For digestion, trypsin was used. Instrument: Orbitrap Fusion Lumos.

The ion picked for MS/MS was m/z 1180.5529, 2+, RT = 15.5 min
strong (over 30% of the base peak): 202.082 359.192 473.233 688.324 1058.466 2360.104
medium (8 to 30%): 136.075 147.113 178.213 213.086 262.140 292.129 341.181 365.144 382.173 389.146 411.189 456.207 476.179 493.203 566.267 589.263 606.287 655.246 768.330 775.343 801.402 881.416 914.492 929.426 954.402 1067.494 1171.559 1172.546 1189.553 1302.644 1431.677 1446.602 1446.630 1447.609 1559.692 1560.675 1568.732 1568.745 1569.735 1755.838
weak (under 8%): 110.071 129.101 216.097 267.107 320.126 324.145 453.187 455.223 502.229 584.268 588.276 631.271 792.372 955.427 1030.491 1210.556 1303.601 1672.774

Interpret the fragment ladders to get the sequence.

Precursor m/z 1180.5529 at 2+ works out to 2359.091 Da neutral mass.

The y series goes from the C-terminus, and its starting value is water plus a proton (19.018):
y1 147.113: +128.095 = K
y2 262.140: +115.027 = D
y3 359.192: +97.052 = P
y4 473.233: +114.041 = N
y6 688.324: +215.091 = possibly N + T, or Q + S
y7 801.402: +113.078 = L/I
y8 914.492: +113.090 = L/I
y10 1189.553: +275.061 = possibly C(+57.02) + D
y11 1302.644: +113.091 = L/I
y12 1431.677: +129.033 = E
y13 1568.732: +137.055 = H
MH+ - last y ion: 791.37 = a gap (residues unknown)

From a start of one proton (1.007), the b ions read from the N-terminal end:
b2 202.082: +201.075 = possibly N + S
b3 365.144: +163.062 = Y
b4 493.203: +128.059 = Q
b5 606.287: +113.084 = L/I
b6 792.372: +186.085 = W
b7 929.426: +137.054 = H
b8 1058.466: +129.040 = E
b9 1171.559: +113.093 = L/I
b11 1446.602: +275.043 = possibly C(+57.02) + D
b12 1559.692: +113.090 = L/I
b13 1672.774: +113.082 = L/I

Together the steps give (201.075 Da)YQLWHEL(275.043 Da)LL(215.091 Da)NPDK, with each open stretch written as its mass. Leu and Ile weigh the same, so both are written L.

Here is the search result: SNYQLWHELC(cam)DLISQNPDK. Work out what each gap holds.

- SN: calculated 201.075, observed 201.075
- C(cam)D: calculated 275.058, observed 275.043
- SQ: calculated 215.091, observed 215.091
Whole peptide: calculated 2359.090 Da, measured 2359.091.

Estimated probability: 99%
Fragment ions: 110.071 [immonium H] | 129.101 [y1-18] | 136.075 [immonium Y] | 147.113 [y1] | 202.082 [b2] | 213.086 [internal PD] | 216.097 [internal SQ] | 262.140 [y2] | 267.107 [internal HE] | 292.129 [internal YQ] | 324.145 [internal WH] | 341.181 [y3-18] | 359.192 [y3] | 365.144 [b3] | 389.146 [internal LC(cam)D] | 453.187 [internal WHE] | 455.223 [y4-18] | 456.207 [y4-17] | 473.233 [y4] | 476.179 [b4-17] | 493.203 [b4] | 502.229 [internal LC(cam)DL] | 566.267 [internal LWHE] | 584.268 [y5-17] | 588.276 [b5-18] | 589.263 [b5-17] | 606.287 [b5] | 688.324 [y6] | 775.343 [b6-17] | 792.372 [b6] | 801.402 [y7] | 914.492 [y8] | 929.426 [b7] | 1058.466 [b8] | 1171.559 [b9] | 1189.553 [y10] | 1302.644 [y11] | 1431.677 [y12] | 1446.602 [b11] | 1447.609 [b11 M+1] | 1559.692 [b12] | 1568.732 [y13] | 1569.735 [y13 M+1] | 1672.774 [b13] | 2360.104 [p]